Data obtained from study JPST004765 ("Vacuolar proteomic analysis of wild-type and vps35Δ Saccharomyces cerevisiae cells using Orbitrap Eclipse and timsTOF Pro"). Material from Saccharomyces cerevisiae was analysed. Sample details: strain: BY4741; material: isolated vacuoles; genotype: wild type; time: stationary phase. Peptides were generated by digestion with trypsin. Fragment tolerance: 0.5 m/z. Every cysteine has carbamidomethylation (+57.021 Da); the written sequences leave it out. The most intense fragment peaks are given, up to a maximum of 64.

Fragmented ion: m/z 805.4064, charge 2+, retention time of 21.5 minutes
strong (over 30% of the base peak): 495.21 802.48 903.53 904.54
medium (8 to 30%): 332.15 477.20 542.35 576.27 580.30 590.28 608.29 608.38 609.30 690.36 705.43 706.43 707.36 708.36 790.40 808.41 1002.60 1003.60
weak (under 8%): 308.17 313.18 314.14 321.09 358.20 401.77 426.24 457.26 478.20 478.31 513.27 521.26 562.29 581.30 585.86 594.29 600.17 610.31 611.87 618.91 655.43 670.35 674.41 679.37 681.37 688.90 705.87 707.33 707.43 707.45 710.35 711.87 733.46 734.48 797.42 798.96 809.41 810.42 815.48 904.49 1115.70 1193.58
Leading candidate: DESYLVTPPPLHIE
How sure: 0.99
PTMs: none
Calculated monoisotopic mass: 1608.8035 Da
Backbone bonds with an ion: 6 of 13
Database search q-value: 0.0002
Taxon: Saccharomyces cerevisiae
Fragment annotation: 705.43 -> y6; 802.48 -> y7; 401.77 -> y7++; 903.53 -> y8; 1002.60 -> y9; 1115.70 -> y10; 332.15 -> b3; 495.21 -> b4; 707.36 -> b6; 808.41 -> b7; 314.14 -> b3-H2O; 477.20 -> b4-H2O; 590.28 -> b5-H2O; 690.36 -> b6-NH3; 790.40 -> b7-H2O; 580.30 -> a5; 679.37 -> a6; 608.29 -> b5 or y5; 809.41 -> b7 isotope; 904.49 -> y8 isotope